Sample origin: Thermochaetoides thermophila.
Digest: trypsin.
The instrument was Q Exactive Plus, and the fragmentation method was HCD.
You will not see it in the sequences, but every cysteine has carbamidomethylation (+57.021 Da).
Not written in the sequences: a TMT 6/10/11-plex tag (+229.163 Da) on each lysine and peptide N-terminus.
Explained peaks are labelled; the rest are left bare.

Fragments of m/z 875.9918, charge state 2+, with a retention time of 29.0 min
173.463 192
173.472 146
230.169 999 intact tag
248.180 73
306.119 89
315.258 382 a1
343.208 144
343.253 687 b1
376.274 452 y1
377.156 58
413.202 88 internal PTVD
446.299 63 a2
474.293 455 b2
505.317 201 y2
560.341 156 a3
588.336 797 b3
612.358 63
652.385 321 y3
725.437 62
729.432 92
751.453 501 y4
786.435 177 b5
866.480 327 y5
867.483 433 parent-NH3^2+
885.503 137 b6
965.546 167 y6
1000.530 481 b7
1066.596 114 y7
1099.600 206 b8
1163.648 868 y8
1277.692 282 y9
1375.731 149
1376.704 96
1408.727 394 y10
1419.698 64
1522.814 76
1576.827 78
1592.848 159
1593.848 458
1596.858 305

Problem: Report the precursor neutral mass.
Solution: Neutral mass = 2 × (m/z − 1.00728) = 1749.969 Da.

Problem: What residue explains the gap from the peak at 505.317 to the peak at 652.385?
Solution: Gap: 147.068 | Match: phenylalanine (F) | Residue mass: 147.068

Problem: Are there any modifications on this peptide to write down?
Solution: No.

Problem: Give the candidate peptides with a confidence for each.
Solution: IMNPTVDVFEK (prob. 99%)